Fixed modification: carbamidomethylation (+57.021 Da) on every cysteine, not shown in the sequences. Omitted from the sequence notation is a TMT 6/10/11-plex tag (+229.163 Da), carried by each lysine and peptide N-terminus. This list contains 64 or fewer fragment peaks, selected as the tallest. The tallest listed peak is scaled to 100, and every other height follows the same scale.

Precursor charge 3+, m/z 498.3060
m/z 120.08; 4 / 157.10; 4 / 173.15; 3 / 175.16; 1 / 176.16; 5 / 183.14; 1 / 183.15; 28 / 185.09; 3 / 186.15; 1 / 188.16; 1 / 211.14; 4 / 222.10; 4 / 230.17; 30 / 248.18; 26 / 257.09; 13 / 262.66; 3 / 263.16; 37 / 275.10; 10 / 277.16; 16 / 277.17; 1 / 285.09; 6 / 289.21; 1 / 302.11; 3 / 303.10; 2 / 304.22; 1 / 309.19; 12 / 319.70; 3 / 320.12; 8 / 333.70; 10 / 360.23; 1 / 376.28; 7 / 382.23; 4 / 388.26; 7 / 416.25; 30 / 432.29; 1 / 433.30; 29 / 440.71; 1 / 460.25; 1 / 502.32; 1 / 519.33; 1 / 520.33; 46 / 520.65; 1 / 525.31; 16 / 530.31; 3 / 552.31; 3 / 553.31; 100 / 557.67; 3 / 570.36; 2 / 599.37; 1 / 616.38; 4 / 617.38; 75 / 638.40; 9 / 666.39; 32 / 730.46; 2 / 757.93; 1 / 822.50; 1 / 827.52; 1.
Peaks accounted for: y1 at 376.28 | y2 at 433.30 | y3 at 520.33 | y4 at 617.38 | y4++ at 309.19 | y5 at 730.46 | y6 at 827.52 | b1 at 416.25 | b2 at 553.31 | b2++ at 277.16 | b3 at 666.39 | b3++ at 333.70 | b4++ at 382.23 | y3-H2O at 502.32 | y4-H2O at 599.37 | a1 at 388.26 | a2 at 525.31 | a3 at 638.40 | PS-CO internal at 157.10 | IP-CO internal at 183.15 | PS internal at 185.09 | IP internal at 211.14 | whole tag at 230.17
Proposed sequence: WHIPIPSGK (confidence 99%)
Modified residues: only the fixed ones | Formula: C66[13C]8H115N15[15N]2O15 | Monoisotopic mass: 1491.8968 Da | Precursor mass error: -0.4 ppm | Matched intensity: 75% | Bond coverage: 8 of 8 | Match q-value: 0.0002 | Source protein: Transmembrane protein 87A (TMEM87A, Q8NBN3) | Position in protein: 42-50 | Taxon: Homo sapiens

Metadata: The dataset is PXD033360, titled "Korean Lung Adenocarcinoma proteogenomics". Material from Homo sapiens was analysed. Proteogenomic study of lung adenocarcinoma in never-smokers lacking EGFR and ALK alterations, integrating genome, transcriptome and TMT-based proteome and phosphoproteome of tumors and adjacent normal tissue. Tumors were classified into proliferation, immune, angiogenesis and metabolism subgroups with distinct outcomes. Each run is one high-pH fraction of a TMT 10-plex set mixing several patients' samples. Experimental condition: material: lung tissue; clinical group: never-smoker lung adenocarcinoma without EGFR or ALK alteration; extract: tryptic peptides, high-pH reversed-phase fraction, global proteome; fraction: 3. The protease here was trypsin. The peptide ions were fragmented by HCD; the mass spectrometer was Q Exactive.